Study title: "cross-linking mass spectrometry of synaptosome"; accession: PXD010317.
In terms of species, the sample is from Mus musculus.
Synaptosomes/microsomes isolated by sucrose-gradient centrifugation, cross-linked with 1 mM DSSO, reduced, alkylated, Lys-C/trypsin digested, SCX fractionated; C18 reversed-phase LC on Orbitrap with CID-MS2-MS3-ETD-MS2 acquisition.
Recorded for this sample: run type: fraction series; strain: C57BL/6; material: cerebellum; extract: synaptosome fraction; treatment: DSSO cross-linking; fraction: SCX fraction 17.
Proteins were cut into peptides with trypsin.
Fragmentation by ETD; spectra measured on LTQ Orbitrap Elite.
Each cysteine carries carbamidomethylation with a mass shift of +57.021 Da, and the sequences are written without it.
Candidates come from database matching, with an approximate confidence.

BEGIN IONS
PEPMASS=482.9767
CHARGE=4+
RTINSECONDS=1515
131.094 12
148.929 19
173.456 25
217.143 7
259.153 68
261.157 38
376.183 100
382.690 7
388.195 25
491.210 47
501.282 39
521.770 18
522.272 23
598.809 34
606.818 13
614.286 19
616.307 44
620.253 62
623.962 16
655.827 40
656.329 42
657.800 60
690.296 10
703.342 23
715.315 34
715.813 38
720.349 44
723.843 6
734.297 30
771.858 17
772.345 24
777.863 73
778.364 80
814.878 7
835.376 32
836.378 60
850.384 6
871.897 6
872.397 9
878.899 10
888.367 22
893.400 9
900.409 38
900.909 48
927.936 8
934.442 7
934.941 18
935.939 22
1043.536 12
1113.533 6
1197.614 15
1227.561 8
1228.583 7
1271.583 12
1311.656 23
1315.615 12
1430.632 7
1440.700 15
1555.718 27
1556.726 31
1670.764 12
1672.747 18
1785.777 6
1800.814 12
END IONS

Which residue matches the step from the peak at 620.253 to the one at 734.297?
The match is asparagine (N): gap 114.044, residue mass 114.043.

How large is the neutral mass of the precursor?
Take the m/z, subtract 1.00728, multiply what remains by 4, and you get 1927.878 Da.

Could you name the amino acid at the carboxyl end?
Lysine (K).

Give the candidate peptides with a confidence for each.
KDDDENGPKPNSDLEAGK (99%)

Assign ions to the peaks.
376.183 c3, 778.364 z15++ isotope, 777.863 z15++, 259.153 z3, 620.253 c5, 657.800 c12++, 836.378 c15++, 900.909 c17++ isotope, 491.210 c4, 720.349 z14++, 616.307 z6, 656.329 z13++ isotope, 655.827 z13++, 501.282 z5, 715.813 c13++ isotope, 261.157 c2, 900.409 c17++, 598.809 z12++, 715.315 c13++, 835.376 z16++, 1556.726 z15+H isotope, 734.297 c6, 1555.718 z15+H, 388.195 z4, 522.272 z10++ isotope, 703.342 z7, 1311.656 z13+H, 888.367 c8, 614.286 c11++, 521.770 z10++, 771.858 c14++, 1197.614 z12+H, 1440.700 z14+H, 131.094 z1, 1670.764 z16+H, 1043.536 z10+H, 872.397 c16++ isotope, 1227.561 c11, 1785.777 z17+H, 871.897 c16++

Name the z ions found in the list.
z1, z3, z4, z5, z6, z7, z10, z12, z13, z14, z15 and z16.

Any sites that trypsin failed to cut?
Cleavage was missed after K1, for a total of 1.

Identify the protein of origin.
Sodium channel protein type 1 subunit alpha (Scn1a, A2APX8), residues 42 to 59.